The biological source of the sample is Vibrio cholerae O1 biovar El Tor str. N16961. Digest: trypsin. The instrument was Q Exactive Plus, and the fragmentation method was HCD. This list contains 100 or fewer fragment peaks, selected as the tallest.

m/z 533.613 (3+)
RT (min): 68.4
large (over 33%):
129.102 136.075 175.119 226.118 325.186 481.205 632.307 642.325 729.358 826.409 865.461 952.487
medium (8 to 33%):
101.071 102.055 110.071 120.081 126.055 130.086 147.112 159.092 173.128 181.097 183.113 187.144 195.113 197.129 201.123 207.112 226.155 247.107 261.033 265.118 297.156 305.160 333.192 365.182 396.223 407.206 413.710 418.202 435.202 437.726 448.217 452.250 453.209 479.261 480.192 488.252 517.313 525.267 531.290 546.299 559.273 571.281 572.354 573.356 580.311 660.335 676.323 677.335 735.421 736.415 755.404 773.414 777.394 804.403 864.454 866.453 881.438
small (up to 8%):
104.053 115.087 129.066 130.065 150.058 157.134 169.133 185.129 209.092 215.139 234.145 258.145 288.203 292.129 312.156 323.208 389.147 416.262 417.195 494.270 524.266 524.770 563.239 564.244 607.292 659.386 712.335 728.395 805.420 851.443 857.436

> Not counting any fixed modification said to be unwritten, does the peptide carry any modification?
Negative.

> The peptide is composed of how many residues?
Residue count: 14.

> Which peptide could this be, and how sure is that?
1. APQVYTIPPPKEQM [0.99]

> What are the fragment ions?
729.36 y6; 826.41 y7; 136.08 Y immonium; 632.31 y5; 642.33 b6-H2O; 325.19 int PQV; 413.71 y7^2; 101.07 Q immonium; 102.06 E immonium; 396.22 b4; 660.34 b6; 773.41 b7; 297.16 b3; 365.18 y6^2; 755.40 b7-H2O; 488.25 int PQVY; 452.25 int PPKE; 580.31 int PPKEQ; 323.21 int PPK; 712.34 y6-NH3; 389.15 y3-H2O; 104.05 M immonium; 150.06 y1

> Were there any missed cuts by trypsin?
1: after K11.

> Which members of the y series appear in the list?
y1, y5, y6 and y7.

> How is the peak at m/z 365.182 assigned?
Peak at m/z 365.182, assigned y6^2: the last 6 residues (PPKEQM), charge 2+.

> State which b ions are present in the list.
b3, b4, b6 and b7.